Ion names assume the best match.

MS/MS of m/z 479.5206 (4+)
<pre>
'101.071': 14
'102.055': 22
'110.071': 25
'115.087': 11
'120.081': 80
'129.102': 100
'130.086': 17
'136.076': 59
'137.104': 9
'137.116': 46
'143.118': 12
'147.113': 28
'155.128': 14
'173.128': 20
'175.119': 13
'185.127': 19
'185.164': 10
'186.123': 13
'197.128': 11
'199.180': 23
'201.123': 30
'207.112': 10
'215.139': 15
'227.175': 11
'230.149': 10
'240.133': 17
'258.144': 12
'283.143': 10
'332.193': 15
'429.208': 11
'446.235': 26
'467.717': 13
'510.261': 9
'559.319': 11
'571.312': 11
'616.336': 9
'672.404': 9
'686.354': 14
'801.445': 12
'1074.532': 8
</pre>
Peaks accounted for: 147.113 [y1] | 332.193 [y3] | 446.235 [y4] | 559.319 [y5] | 672.404 [y6] | 801.445 [y7] | 129.102 [y1-H2O] | 130.086 [y1-NH3] | 258.144 [y2-NH3] | 429.208 [y4-NH3] | 101.071 [immonium Q] | 102.055 [immonium E]
Leading candidate: TGKSIEQLEKELLNGQK (90%)
Monoisotopic mass: 1914.0422 Da | Precursor mass error: +5.8 ppm | Taxon: Homo sapiens | Order taken from the database: T1-K10, G15-Q16

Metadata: Taxonomy: Homo sapiens. Recorded for this sample: material: breast tumour tissue (FFPE) spiked with super-SILAC mix. Proteins were digested with trypsin. Fragmentation mode: HCD.